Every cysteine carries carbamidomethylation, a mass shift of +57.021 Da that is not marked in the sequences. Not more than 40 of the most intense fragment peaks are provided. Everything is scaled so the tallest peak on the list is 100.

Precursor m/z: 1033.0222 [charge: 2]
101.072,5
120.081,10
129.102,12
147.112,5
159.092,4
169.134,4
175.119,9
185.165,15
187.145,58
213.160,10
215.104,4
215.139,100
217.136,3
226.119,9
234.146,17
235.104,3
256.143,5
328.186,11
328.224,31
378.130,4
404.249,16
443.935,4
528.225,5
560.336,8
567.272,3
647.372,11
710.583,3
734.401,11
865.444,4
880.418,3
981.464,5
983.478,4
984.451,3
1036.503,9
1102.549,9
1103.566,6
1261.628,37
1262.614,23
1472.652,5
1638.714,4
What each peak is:
* 147.112 = y1
* 234.146 = y2
* 404.249 = y4
* 560.336 = y6
* 647.372 = y7
* 734.401 = y8
* 865.444 = y9
* 1036.503 = y11
* 1261.628 = y13
* 1638.714 = y16
* 215.139 = b2
* 328.224 = b3
* 129.102 = y1-H2O
* 187.145 = a2
* 185.165 = internal-LV-CO
* 213.160 = internal-LV
* 215.104 = internal-VD
* 226.119 = internal-PQ
* 328.186 = internal-LVD
* 378.130 = internal-DFD
* 528.225 = internal-PQGNM
* 101.072 = immonium Q
* 120.081 = immonium F
Best hit: TLLVDFDPQGNMSSGVGISK (confidence 0.99)
PTMs: none
Formula: C89H145N23O31S
Intensity explained: 80%
Cleavages seen: 12 of 19
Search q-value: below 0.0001
Source protein: AAA domain-containing protein (HMPREF9195_00252, A0AA87NRS5)
Position in protein: 34-53

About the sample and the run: Sample conditions: material: cell pellet. Protease for the digest: trypsin. Which instrument? Q Exactive.